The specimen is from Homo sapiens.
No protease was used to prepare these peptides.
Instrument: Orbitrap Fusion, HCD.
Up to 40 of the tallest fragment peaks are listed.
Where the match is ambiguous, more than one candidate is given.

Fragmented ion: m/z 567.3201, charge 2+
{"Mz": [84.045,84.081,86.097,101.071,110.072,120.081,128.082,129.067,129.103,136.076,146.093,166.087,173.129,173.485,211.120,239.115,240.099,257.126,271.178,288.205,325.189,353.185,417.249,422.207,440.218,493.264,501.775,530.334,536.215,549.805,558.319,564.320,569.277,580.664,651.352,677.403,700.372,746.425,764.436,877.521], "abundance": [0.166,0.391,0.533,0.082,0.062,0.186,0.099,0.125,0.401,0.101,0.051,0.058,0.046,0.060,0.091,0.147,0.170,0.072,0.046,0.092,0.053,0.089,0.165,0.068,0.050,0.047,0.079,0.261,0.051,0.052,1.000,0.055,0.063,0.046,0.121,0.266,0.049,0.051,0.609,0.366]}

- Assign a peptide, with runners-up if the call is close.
  QQLSFIERL
Confidence in the match: 0.99

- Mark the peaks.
  288.21 y2 +RL, 417.25 y3 +E, 530.33 y4 +I, 677.40 y5 +F, 764.44 y6 +S, 877.52 y7 +L, 257.13 b2 +QQ, 501.78 b8²⁺, 271.18 y2-NH3, 746.43 y6-H2O, 239.12 b2-H2O, 240.10 b2-NH3, 353.19 b3-NH3, 440.22 b4-NH3, 700.37 b6-NH3, 493.26 b8-NH3²⁺, 101.07 a1, 558.32 prec-H2O²⁺, 84.05 imm. E-H2O, 86.10 imm. L/I, 120.08 imm. F

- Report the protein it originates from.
  Transformation/transcription domain-associated protein (TRRAP, Q9Y4A5), residues 2899 to 2907.